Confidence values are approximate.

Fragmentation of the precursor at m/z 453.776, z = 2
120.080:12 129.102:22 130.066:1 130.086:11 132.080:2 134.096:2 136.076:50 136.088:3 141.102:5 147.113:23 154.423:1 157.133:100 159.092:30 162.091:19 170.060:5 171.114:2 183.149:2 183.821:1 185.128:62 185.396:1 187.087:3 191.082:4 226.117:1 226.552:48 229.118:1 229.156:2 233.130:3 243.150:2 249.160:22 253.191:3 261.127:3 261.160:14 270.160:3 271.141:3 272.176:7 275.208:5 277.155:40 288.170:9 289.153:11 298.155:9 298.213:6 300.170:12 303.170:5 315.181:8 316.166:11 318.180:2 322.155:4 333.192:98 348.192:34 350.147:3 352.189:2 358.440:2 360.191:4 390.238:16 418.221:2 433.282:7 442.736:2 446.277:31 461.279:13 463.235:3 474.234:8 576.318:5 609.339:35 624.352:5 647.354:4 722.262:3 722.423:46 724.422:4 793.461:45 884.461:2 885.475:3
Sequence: LALYIWK
Assignment confidence: 99%
PTMs: none | Share of listed intensity explained: 76% | Backbone bonds with an ion: 6 of 6 | Source protein: Membrane-associated Zn-dependent protease (Ferpe_1301, H9UCY5) | Observed mass: 905.537 Da | Residues whose order the peaks leave open: none
Interpreted peaks: y1-H2O 129.10, y1-NH3 130.09, immonium Y 136.08, y1 147.11, a2 157.13, immonium W 159.09, b2 185.13, int. LY-CO 249.16, int. IW-CO 272.18, int. LY 277.16, b3 298.21, int. IW 300.17, y2-H2O 315.18, y2-NH3 316.17, y2 333.19, int. ALY 348.19, int. LYI 390.24, a4 433.28, y3 446.28, b4 461.28, int. YIW 463.24, int. LYIW 576.32, y4 609.34, y5 722.42, y6 793.46

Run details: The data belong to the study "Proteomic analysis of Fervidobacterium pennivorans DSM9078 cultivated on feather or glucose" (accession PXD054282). Source organism: Fervidobacterium pennivorans DSM 9078. The sample: strain: DSM 9078; genome: CP003260. Cleavage enzyme: trypsin. The mass spectrometer was Orbitrap Exploris 480.